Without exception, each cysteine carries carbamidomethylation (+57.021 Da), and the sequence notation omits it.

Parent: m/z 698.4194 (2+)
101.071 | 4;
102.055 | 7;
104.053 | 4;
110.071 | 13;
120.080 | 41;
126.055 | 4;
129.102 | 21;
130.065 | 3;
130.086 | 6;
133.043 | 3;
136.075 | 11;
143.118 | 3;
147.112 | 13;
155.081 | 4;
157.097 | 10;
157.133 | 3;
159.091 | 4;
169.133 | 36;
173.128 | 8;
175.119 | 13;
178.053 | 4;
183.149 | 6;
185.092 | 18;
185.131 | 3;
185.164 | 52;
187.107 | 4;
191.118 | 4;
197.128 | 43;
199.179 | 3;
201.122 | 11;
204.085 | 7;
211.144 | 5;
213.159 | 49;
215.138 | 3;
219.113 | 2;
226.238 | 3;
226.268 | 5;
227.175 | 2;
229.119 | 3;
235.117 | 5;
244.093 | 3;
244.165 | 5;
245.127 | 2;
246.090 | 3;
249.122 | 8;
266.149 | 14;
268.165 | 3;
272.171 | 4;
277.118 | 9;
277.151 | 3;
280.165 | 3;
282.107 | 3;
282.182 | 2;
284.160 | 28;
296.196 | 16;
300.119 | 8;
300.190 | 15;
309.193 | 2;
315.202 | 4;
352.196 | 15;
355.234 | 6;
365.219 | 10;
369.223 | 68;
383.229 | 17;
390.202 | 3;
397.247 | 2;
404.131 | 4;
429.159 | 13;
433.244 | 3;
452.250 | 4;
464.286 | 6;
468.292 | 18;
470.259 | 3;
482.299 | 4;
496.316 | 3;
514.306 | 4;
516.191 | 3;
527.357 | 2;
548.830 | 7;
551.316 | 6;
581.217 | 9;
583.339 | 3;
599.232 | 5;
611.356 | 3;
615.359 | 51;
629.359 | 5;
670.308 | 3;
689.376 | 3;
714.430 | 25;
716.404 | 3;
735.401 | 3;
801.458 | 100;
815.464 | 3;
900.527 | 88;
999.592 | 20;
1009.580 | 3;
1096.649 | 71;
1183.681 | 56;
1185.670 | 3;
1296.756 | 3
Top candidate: VLSPVVSVFVPPR
Chance of being right: 99%
Next best: none found
Modifications: none | Calculated monoisotopic mass: 1394.8286 Da | Matched intensity: 74% | Bond coverage: 12 of 12 | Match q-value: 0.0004 | Observed mass: 1394.824 Da
Fragment matches: 175.12 -> y1+, 272.17 -> y2+, 369.22 -> y3+, 468.29 -> y4+, 615.36 -> y5+, 714.43 -> y6+, 801.46 -> y7+, 900.53 -> y8+, 999.59 -> y9+, 1096.65 -> y10+, 548.83 -> y10++, 1183.68 -> y11+, 1296.76 -> y12+, 213.16 -> b2+, 300.19 -> b3+, 397.25 -> b4+, 496.32 -> b5+, 352.20 -> y3-NH3+, 583.34 -> y11-H2O++, 282.18 -> b3-H2O+, 185.16 -> a2+, 157.10 -> internal-SP-CO, 169.13 -> internal-PV-CO, 173.13 -> internal-LS-CO, 185.09 -> internal-SP, 187.11 -> internal-VS, 197.13 -> internal-PV, 201.12 -> internal-LS, 266.15 -> internal-SPV-H2O, 284.16 -> internal-SPV, 296.20 -> internal-PVV, 383.23 -> internal-SPVV, 433.24 -> internal-VSVF, 482.30 -> internal-PVVSV, 629.36 -> internal-PVVSVF, 120.08 -> immonium F

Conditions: Protease: trypsin. Analysis was carried out on Orbitrap Exploris 480.